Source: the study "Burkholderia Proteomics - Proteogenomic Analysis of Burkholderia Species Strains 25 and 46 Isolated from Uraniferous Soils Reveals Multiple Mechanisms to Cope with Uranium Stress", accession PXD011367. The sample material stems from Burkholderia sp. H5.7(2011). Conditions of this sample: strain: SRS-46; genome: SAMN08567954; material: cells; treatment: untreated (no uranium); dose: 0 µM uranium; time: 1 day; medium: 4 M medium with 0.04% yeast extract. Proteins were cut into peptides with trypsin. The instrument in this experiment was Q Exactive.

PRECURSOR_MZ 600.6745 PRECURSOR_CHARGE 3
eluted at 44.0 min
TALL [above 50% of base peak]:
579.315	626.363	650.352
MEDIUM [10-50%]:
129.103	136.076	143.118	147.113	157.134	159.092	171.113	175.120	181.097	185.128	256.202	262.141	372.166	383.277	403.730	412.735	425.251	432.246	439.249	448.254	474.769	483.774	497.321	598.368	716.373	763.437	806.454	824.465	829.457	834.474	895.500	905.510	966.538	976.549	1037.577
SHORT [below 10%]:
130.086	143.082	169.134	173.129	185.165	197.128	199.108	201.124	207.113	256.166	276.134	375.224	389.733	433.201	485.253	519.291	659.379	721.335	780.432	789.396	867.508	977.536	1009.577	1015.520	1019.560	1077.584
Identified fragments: [(626.363, "b5"), (650.352, "y6"), (579.315, "y5"), (439.249, "b8-18^2"), (834.474, "y8"), (763.437, "y7"), (806.454, "b7-18"), (905.510, "y9"), (432.246, "y4"), (1037.577, "b10"), (895.500, "b8"), (403.730, "b7-18^2"), (598.368, "a5"), (497.321, "b4"), (824.465, "b7"), (262.141, "y2"), (976.549, "y10"), (129.103, "y1-18"), (143.118, "internal GL-28"), (483.774, "b9^2"), (966.538, "b9"), (181.097, "internal PT-18"), (412.735, "b7^2"), (157.134, "internal AL-28"), (474.769, "b9-18^2"), (171.113, "internal GL"), (383.277, "b3"), (147.113, "y1"), (448.254, "b8^2"), (185.128, "internal AL"), (375.224, "y3"), (143.082, "internal AA"), (1009.577, "a10"), (867.508, "a8"), (199.108, "internal PT"), (276.134, "internal AFG"), (130.086, "y1-17"), (256.166, "internal AAL"), (1019.560, "b10-18"), (519.291, "b10^2")]
Peptide call: RIINEPTAAALAFGLDK
ID confidence: high, 99%
Modifications: none
Theoretical neutral mass: 1798.9941 Da
Mass error: +4.2 ppm
Cleavages seen: 13 of 16
Precursor neutral mass: 1799.002 Da
Stretches of unproven order: R1-I3, P6-T7